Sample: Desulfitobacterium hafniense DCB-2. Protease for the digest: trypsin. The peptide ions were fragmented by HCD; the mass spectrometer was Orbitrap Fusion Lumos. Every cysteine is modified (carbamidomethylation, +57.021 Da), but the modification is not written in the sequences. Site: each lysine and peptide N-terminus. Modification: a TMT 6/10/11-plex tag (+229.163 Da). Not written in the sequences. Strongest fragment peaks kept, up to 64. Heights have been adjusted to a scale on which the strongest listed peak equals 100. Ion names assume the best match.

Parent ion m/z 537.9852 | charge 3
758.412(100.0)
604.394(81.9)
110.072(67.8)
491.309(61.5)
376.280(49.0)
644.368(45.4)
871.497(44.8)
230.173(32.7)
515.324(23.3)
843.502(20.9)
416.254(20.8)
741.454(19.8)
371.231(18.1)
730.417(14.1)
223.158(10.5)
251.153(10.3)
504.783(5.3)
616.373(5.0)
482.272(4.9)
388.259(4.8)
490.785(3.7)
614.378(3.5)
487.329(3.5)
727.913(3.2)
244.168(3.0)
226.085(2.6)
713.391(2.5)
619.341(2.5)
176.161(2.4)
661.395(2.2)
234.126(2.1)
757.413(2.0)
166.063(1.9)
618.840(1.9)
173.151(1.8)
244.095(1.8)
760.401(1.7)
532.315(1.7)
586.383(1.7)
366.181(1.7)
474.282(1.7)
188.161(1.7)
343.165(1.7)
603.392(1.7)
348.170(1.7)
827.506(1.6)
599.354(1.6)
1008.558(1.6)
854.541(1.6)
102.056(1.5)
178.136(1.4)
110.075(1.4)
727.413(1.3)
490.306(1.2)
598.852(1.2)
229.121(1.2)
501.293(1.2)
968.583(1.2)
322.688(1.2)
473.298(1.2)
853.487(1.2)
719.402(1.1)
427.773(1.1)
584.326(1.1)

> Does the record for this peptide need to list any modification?
None to report.

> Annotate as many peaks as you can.
  376.280 y1
  491.309 y2
  604.394 y3
  741.454 y4
  371.231 y4++
  854.541 y5
  427.773 y5++
  968.583 y6
  598.852 y8++
  416.254 b1
  515.324 b2
  644.368 b3
  758.412 b4
  871.497 b5
  1008.558 b6
  504.783 b6++
  618.840 b8++
  473.298 y2-H2O
  474.282 y2-NH3
  586.383 y3-H2O
  853.487 b5-H2O
  388.259 a1
  487.329 a2
  616.373 a3
  730.417 a4
  843.502 a5
  532.315 parent-NH3+++
  223.158 int(LH-CO)
  226.085 int(EN-H2O)
  229.121 int(VE)
  244.095 int(EN)
  251.153 int(LH)
  343.165 int(VEN)
  366.181 int(HLD)
  102.056 imm. E
  110.072 imm. H
  230.173 intact tag
  599.354 y8++ isotope
  619.341 b8++ isotope

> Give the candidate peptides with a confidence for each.
WVENLHLDK
Probability correct: 99%
Alternative assignments: none

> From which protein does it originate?
Phosphoribulokinase/uridine kinase (Dhaf_3054, B8G016), residues 149 to 157.

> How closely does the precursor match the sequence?
The m/z should be 537.9802 in theory, so the error is +9.4 ppm.

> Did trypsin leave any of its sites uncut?
No site was missed.